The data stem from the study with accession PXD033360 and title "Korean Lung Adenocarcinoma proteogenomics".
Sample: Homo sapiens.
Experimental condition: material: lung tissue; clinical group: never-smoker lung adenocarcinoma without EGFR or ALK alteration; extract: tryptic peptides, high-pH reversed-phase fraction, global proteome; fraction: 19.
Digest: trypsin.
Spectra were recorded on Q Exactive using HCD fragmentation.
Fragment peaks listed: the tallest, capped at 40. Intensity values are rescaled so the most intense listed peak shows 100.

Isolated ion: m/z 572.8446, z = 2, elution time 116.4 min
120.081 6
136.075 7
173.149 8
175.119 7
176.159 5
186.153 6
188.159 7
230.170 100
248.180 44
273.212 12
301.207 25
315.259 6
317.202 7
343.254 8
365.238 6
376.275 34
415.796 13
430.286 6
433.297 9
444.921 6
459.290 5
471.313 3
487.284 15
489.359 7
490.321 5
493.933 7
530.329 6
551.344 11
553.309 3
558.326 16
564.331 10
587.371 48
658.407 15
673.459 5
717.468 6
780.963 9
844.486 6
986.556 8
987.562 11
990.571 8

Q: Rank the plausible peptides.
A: (tmt)-AWAPGGK(tmt)
Match probability: 0.99

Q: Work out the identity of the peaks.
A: {"y1": 376.275, "y2": 433.297, "y3": 490.321, "y4": 587.371, "y5": 658.407, "y6": 844.486, "b1": 301.207, "b2": 487.284, "b3": 558.326, "a1": 273.212, "a2": 459.290, "a3": 530.329, "precursor-NH3(2+)": 564.331, "tag ion": 230.170}

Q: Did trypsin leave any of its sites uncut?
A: None.

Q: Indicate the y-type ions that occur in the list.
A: y1, y2, y3, y4, y5 and y6.

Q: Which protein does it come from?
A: Microtubule-associated serine/threonine-protein kinase 4 (MAST4, O15021), residues 2035 to 2041.